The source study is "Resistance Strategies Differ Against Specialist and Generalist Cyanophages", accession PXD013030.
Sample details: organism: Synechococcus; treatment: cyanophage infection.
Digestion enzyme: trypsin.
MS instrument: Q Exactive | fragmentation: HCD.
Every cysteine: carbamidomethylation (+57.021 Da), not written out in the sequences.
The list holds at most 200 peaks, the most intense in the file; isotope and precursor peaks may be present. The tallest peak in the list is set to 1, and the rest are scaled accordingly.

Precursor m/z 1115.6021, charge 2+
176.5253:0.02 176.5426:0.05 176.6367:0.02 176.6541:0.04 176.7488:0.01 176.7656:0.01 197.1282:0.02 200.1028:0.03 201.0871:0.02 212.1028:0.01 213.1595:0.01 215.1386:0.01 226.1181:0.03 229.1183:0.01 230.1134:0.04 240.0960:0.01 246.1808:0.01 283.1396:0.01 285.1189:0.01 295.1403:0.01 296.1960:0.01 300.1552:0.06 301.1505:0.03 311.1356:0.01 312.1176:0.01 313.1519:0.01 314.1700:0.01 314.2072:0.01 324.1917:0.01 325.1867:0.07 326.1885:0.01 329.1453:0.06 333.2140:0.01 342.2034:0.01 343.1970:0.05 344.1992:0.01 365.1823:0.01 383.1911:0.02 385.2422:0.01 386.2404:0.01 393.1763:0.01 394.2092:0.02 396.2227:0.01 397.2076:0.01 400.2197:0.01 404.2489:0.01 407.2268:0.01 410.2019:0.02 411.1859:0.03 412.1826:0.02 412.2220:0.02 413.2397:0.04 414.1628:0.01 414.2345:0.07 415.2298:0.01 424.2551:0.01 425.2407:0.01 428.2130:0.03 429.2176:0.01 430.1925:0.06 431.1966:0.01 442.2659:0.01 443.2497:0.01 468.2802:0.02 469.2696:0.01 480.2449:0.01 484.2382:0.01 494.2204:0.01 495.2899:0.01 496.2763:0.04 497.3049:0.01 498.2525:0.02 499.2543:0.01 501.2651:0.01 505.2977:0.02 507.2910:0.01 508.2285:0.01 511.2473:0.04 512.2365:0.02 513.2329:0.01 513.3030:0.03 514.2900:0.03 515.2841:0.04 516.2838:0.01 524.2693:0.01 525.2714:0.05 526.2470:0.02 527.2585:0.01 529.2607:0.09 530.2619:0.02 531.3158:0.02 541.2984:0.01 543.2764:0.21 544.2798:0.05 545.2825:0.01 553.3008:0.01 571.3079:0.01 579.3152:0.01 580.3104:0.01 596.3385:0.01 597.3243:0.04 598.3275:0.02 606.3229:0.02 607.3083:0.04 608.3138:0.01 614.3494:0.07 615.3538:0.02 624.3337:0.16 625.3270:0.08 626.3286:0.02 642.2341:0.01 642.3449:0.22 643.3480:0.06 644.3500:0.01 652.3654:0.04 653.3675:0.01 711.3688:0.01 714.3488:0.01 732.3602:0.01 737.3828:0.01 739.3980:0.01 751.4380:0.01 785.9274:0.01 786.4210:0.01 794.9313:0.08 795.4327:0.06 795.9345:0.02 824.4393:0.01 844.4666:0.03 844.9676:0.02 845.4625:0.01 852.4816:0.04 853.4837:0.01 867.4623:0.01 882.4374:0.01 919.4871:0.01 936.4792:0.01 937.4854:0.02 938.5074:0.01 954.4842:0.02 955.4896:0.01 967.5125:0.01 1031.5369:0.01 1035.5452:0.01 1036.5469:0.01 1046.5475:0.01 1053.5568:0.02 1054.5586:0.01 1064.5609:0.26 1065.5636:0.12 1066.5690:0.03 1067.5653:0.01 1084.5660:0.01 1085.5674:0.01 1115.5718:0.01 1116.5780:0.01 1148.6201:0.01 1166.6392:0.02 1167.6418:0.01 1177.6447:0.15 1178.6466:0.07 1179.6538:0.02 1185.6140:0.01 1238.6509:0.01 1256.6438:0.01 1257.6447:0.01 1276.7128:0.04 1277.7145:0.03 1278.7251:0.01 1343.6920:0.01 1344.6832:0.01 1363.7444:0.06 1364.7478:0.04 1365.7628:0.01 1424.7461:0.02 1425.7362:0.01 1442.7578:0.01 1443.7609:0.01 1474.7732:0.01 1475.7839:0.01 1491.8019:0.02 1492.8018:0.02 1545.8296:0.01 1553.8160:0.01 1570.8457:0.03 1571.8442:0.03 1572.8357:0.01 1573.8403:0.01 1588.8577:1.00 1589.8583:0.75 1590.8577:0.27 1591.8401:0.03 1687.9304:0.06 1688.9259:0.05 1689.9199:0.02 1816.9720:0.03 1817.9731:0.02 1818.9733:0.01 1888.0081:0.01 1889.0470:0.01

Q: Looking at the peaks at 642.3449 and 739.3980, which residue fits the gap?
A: Here the gap is 97.0531, a match for proline (P) with its residue mass of 97.0528.

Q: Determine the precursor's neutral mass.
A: The expression (m/z − 1.00728) × 2 evaluates to 2229.190 Da.

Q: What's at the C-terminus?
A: K, lysine.

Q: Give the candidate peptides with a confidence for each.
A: LTQAEVPQSVLPDTVFTASVK (confidence 99%)

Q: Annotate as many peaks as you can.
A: b2-H2O 197.1282; int QA 200.1028; int AE 201.0871; int TQ-H2O 212.1028; int VL 213.1595; b2 215.1386; int PQ 226.1181; int EV 229.1183; int TQ 230.1134; y2 246.1808; int TQA-H2O 283.1396; int PQS-H2O 295.1403; int AEV 300.1552; int TQA 301.1505; int QAE-H2O 311.1356; int PQS 313.1519; b3-H2O 325.1867; b3-H2O M+1 326.1885; int QAE 329.1453; y3 333.2140; b3 343.1970; b3 M+1 344.1992; y4-H2O 386.2404; b4-H2O 396.2227; b4-NH3 397.2076; y4 404.2489; int VPQS 412.2220; b4 414.2345; int VLPD 425.2407; int QAEV 428.2130; int QAEV M+1 429.2176; int TQAE 430.1925; int TQAE M+1 431.1966; y5 505.2977; a5 515.2841; a5 M+1 516.2838; y10-NH3(2+) 524.2693; b5-H2O 525.2714; b5-NH3 526.2470; b5 543.2764; b5 M+1 544.2798; b5 M+2 545.2825; a6 614.3494; a6 M+1 615.3538; b6-H2O 624.3337; b6 642.3449; b6 M+1 643.3480; b6 M+2 644.3500; y6 652.3654; y6 M+1 653.3675; b7 739.3980; y7 751.4380; y15-H2O(2+) 785.9274; y15-NH3(2+) 786.4210; y15(2+) 794.9313; y15(2+) M+1 795.4327; y15(2+) M+2 795.9345; y16(2+) 844.4666; y16(2+) M+1 844.9676; y16(2+) M+2 845.4625; y8 852.4816; y8 M+1 853.4837; b8 867.4623; b9-H2O 936.4792; b9 954.4842; b9 M+1 955.4896; y9 967.5125; b10-H2O 1035.5452; b10-H2O M+1 1036.5469; y10-H2O 1046.5475; b10 1053.5568; b10 M+1 1054.5586; y10 1064.5609; y10 M+1 1065.5636; y10 M+2 1066.5690; y10 M+3 1067.5653; b11-H2O 1148.6201; b11 1166.6392; b11 M+1 1167.6418; y11 1177.6447; y11 M+1 1178.6466; y11 M+2 1179.6538; y12 1276.7128; y12 M+1 1277.7145; y12 M+2 1278.7251; y13 1363.7444; y13 M+1 1364.7478; y13 M+2 1365.7628; y14-NH3 1474.7732; y14-NH3 M+1 1475.7839; y14 1491.8019; y14 M+1 1492.8018; y15-H2O 1570.8457; y15-H2O M+1 1571.8442; y15-H2O M+2 1572.8357; y15-H2O M+3 1573.8403; y15 1588.8577; y15 M+1 1589.8583; y15 M+2 1590.8577; y16 1687.9304; y16 M+1 1688.9259; y16 M+2 1689.9199; y17 1816.9720; y17 M+1 1817.9731; y17 M+2 1818.9733; y18 1888.0081

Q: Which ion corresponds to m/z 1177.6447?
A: The peak at m/z 1177.6447 is the ion y11, which here means the last 11 residues (LPDTVFTASVK), charge 1+.